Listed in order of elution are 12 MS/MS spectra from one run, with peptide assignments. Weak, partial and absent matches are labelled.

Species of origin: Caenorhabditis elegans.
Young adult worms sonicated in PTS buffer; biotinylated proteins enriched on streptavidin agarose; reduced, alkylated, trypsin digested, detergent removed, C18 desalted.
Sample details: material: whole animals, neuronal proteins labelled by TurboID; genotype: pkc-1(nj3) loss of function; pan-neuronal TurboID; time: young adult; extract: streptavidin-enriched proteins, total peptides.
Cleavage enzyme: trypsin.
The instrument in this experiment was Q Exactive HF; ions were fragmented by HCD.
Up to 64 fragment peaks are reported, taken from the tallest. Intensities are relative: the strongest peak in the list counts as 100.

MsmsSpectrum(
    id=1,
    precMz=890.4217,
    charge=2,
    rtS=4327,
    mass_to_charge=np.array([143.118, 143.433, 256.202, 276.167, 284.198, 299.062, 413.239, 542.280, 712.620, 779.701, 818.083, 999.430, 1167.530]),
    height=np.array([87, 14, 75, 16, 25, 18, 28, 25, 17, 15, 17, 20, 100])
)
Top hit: [+57.0215]-IIEEAPAPNMEHDTR
Match confidence: less likely, 35%
Close rivals: none in contention
Neutral mass: 1778.829 Da
Identified fragments: a1 143.118, a2 256.202, y2 276.167, b2 284.198, b3 413.239, b4 542.280, y8 999.430, y10 1167.530

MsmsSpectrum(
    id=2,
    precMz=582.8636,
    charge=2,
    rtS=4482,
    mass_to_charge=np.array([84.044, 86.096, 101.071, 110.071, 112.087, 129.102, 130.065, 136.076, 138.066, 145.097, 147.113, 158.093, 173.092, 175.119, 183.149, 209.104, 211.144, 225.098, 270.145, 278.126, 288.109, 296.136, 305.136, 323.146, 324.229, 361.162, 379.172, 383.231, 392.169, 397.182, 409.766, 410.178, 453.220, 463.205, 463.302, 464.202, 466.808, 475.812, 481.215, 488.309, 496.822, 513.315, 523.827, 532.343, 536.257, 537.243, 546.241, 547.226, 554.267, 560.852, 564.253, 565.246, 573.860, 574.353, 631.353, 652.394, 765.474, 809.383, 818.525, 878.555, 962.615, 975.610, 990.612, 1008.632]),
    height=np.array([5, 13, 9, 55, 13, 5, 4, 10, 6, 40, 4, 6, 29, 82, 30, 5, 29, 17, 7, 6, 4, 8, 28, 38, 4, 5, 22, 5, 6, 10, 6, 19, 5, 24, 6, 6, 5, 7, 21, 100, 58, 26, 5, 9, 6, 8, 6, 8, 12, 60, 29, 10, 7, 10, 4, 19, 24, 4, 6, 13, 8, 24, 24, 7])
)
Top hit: TAPLIRPIQR
Match confidence: almost certain, 99%
Close rivals: none in contention
Mods: none
Cleavages seen: 6 of 9
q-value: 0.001
Neutral mass: 1163.713 Da
Cleavage: one end was not made by the enzyme
Identified fragments: Q-NH3 immonium 84.044, L/I immonium 86.096, Q immonium 101.071, R-NH3 immonium 112.087, a2 145.097, y1-NH3 158.093, b2 173.092, y1 175.119, PL-CO internal 183.149, PL internal 211.144, b3 270.145, PLI internal 324.229, b4 383.231, y8-NH3 2+ 488.309, y8 2+ 496.822, y4 513.315, y9-NH3 2+ 523.827, y9 2+ 532.343, prec-H2O 2+ 573.860, prec-NH3 2+ 574.353, y5-NH3 652.394, y6-NH3 765.474, y7-NH3 878.555, a9 962.615, y8-NH3 975.610, b9 990.612

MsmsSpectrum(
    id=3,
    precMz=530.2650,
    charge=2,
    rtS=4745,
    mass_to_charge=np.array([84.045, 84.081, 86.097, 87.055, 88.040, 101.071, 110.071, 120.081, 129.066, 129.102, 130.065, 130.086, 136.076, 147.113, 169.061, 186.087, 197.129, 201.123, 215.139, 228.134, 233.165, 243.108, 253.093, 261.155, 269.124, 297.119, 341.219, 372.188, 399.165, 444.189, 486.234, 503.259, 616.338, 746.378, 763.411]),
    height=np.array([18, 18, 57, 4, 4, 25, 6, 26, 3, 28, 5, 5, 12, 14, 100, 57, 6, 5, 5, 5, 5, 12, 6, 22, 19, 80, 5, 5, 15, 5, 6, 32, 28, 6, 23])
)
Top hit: ANQ[-17.0265]FLNQNK
Match confidence: about even, 55%
Close rivals: AN[-17.0265]QFLNQNK [less likely, 20%]
Neutral mass: 1058.515 Da
Identified fragments under the best match: Q-NH3 immonium 84.045, K-NH3 immonium 84.081, L/I immonium 86.097, N immonium 87.055, Q immonium 101.071, F immonium 120.081, y1-H2O 129.102, y1-NH3 130.086, y1 147.113, b2-NH3 169.061, b2 186.087, LN internal 228.134, NQ internal 243.108, y2 261.155, a3 269.124, b3 297.119, y3-NH3 372.188, b4 444.189, y4-NH3 486.234, y4 503.259, y5 616.338, y6-NH3 746.378, y6 763.411

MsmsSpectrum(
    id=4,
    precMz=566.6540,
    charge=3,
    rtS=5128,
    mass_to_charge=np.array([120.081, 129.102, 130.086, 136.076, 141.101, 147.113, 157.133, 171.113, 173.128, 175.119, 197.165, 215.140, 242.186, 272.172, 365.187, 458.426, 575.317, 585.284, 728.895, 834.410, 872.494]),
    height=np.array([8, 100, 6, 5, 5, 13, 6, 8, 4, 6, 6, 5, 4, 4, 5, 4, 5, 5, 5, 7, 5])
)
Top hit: KIPTEKEPVTPIW[+31.9898]K
Match confidence: about even, 40%
Close rivals: none in contention
Neutral mass: 1696.940 Da
Identified fragments: y1-H2O 129.102, y1-NH3 130.086, y1 147.113, b2 242.186, y2 365.187, y4 575.317, y12 2+ 728.895, y7 872.494

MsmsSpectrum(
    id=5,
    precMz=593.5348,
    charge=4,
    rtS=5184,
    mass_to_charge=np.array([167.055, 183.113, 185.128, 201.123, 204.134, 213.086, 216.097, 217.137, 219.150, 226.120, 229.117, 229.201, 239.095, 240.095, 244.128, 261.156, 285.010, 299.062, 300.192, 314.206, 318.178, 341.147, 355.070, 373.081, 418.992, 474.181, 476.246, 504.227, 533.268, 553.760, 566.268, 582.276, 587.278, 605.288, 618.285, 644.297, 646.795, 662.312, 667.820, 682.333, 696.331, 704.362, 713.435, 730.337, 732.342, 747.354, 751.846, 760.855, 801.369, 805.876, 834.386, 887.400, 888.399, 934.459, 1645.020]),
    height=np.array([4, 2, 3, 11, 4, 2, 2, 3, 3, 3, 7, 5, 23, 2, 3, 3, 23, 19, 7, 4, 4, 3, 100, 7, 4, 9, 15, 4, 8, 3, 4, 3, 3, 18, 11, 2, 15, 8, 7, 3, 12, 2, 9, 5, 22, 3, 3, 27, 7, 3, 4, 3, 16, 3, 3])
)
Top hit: EGERPTEH[+57.0215]AVEVEFVEGSANK
Match confidence: less likely, 10%
Close rivals: EGERPTEHAVEVE[+57.0215]FVEGSANK [less likely, 10%]; EGERPTEHAVE[+57.0215]VEFVEGSANK [less likely, 10%]; [+57.0215]-EGERPTEHAVEVEFVEGSANK [less likely, 5%]
Neutral mass: 2370.110 Da
Identified fragments under the best match: GSA internal 216.097, y2-NH3 244.128, y2 261.156, y5 476.246, b10 2+ 582.276, y6-H2O 587.278, y6 605.288, b11 2+ 646.795, b12 2+ 696.331, y7 704.362, b13-H2O 2+ 751.846, b13 2+ 760.855, b14 2+ 834.386

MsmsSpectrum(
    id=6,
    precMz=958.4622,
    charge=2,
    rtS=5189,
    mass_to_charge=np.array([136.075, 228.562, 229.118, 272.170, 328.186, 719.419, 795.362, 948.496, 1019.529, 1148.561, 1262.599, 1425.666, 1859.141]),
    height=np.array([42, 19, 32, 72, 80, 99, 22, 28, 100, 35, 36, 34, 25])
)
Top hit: IDVYYNEANN[+0.9840]GKYVPR
Match confidence: almost certain, 99%
Close rivals: none in contention
Mods: deamidation on N10
Cleavages seen: 9 of 15
Neutral mass: 1914.910 Da
Identified fragments: Y immonium 136.075, b2 229.118, y2 272.170, b3 328.186, y6 719.419, y8 948.496, y9 1019.529, y10 1148.561, y11 1262.599, y12 1425.666

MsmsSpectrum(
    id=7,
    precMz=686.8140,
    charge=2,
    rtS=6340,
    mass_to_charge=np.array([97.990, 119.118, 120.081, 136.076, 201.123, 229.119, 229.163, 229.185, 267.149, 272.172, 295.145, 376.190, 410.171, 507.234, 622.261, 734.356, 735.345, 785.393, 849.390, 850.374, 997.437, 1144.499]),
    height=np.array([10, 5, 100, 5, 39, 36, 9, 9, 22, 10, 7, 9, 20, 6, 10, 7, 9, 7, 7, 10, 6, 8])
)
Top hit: EVFFDLN[+0.9840]GQM[+15.9949]R
Match confidence: almost certain, 98%
Close rivals: none in contention
Mods: deamidation on N7 and oxidation on M10
Cleavages seen: 6 of 10
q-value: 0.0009
Neutral mass: 1371.613 Da
Identified fragments: F immonium 120.081, a2 201.123, b2 229.119, FF-CO internal 267.149, FF internal 295.145, b3 376.190, FFD internal 410.171, y4 507.234, y5 622.261, y6 735.345, y7 850.374, y8 997.437, y9 1144.499

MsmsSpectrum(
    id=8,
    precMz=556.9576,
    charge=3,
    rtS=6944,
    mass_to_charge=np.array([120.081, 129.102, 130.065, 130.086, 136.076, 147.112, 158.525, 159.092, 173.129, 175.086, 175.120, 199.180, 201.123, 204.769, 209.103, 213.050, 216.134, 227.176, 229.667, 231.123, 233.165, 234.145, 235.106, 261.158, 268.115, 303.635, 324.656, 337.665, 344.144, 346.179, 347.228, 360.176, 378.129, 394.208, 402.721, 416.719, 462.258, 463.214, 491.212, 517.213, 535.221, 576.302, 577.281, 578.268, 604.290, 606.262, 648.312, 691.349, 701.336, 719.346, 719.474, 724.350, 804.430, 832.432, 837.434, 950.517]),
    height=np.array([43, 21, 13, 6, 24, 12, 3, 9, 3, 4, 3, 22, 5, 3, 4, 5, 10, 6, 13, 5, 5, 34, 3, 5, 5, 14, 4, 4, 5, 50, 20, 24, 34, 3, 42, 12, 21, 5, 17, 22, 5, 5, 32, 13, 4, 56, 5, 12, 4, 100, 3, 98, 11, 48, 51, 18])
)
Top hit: DN[-17.0265]GKHALIIFDDLSK
Match confidence: more likely than not, 70%
Close rivals: none in contention
Neutral mass: 1667.851 Da
Identified fragments: F immonium 120.081, y1-H2O 129.102, y1-NH3 130.086, y1 147.112, LS-CO internal 173.129, LI-CO internal 199.180, LS internal 201.123, HA internal 209.103, b2 213.050, y2-H2O 216.134, LI internal 227.176, IF-CO internal 233.165, y2 234.145, IF internal 261.158, b5 2+ 268.115, b6 2+ 303.635, DDL internal 344.144, y3 347.228, b7 2+ 360.176, FDD internal 378.129, b8 2+ 416.719, y4 462.258, IFDD internal 491.212, b5-H2O 517.213, b5 535.221, y5 577.281, a6 578.268, b6 606.262, a7 691.349, b7-H2O 701.336, b7 719.346, y6 724.350, a8 804.430, b8 832.432, y7 837.434, y8 950.517

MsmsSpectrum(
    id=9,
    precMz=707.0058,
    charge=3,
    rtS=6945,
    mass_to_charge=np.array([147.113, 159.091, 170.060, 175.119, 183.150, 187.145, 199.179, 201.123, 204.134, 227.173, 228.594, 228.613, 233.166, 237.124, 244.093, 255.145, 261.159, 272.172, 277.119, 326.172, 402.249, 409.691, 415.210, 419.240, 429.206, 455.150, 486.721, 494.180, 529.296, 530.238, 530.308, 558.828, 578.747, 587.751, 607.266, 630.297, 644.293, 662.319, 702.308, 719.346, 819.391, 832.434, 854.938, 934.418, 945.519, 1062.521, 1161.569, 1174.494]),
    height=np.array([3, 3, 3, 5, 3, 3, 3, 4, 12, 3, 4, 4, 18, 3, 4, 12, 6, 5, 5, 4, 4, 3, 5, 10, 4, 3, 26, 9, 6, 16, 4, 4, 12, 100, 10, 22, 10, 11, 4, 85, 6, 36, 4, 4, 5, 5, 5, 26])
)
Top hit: C[+57.0215]N[-17.0265]VHLLHDSDIIGNEFPR
Match confidence: more likely than not, 70%
Close rivals: none in contention
Neutral mass: 2117.996 Da
Identified fragments: y1 175.119, LL-CO internal 199.179, LL internal 227.173, NE internal 244.093, y2-NH3 255.145, y2 272.172, EF internal 277.119, y3 419.240, b7 2+ 429.206, HDSD internal 455.150, b8 2+ 486.721, b4 494.180, b9 2+ 530.238, b10-H2O 2+ 578.747, b10 2+ 587.751, b5 607.266, b11 2+ 644.293, y5 662.319, y6 719.346, y7 832.434, y8 945.519, b10 1174.494

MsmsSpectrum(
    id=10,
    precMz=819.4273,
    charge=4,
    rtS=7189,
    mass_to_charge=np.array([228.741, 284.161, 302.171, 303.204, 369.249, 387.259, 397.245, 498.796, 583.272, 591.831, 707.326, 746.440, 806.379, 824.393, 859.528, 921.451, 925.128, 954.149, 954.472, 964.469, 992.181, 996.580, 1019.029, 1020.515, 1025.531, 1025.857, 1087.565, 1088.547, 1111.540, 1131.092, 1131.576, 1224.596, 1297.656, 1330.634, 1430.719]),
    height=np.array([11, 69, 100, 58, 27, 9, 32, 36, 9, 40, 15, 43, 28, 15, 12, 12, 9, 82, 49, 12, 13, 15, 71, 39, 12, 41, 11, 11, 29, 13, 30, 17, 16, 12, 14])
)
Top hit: TVTISGDLNLSHPVN[+0.9840]SIEVDGEHITTQIVGK
Match confidence: more likely than not, 75%
Close rivals: none in contention
Neutral mass: 3273.680 Da
Identified fragments: b3-H2O 284.161, b3 302.171, y3 303.204, b4-H2O 397.245, y9 2+ 498.796, y11 2+ 591.831, y7 746.440, y8 859.528, y26 3+ 925.128, y27 3+ 954.149, y9 996.580, y19 2+ 1019.029, y29 3+ 1025.531, y29 3+ M+1 1025.857, y20 2+ 1087.565, y21 2+ 1131.092, y12 1297.656, y27 2+ 1430.719

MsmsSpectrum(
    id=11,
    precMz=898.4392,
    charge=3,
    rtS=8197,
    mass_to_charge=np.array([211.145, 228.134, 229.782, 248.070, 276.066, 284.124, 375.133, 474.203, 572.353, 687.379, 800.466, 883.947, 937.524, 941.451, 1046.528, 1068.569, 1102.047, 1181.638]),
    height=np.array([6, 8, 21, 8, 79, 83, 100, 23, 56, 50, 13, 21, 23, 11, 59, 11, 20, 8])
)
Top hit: DC[+57.0215]VVQPIDGDNLADIMHIN[+0.9840]GINIR
Match confidence: almost certain, 98%
Close rivals: none in contention
Mods: carbamidomethylation on C2 and deamidation on N19
Cleavages seen: 12 of 23
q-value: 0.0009
Neutral mass: 2692.296 Da
Identified fragments: PI internal 211.145, VQ internal 228.134, a2 248.070, b2 276.066, b3 375.133, b4 474.203, y5 572.353, y6 687.379, y7 800.466, y16 2+ 883.947, y8 937.524, y17 2+ 941.451, y19 2+ 1046.528, y9 1068.569, y20-NH3 2+ 1102.047, y10 1181.638

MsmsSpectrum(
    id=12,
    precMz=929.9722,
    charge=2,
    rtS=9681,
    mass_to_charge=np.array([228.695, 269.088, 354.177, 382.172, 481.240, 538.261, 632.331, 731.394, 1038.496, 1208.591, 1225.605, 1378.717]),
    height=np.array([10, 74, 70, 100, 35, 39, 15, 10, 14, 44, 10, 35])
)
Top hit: N[-17.0265]NGIVGLGLC[+57.0215]FVEENLK
Match confidence: less likely, 35%
Close rivals: NN[-17.0265]GIVGLGLC[+57.0215]FVEENLK [less likely, 35%]
Neutral mass: 1857.930 Da
Identified fragments under the best match: b3 269.088, a4 354.177, b4 382.172, b5 481.240, b6 538.261, y5 632.331, y6 731.394, y8 1038.496, y10 1208.591, y12 1378.717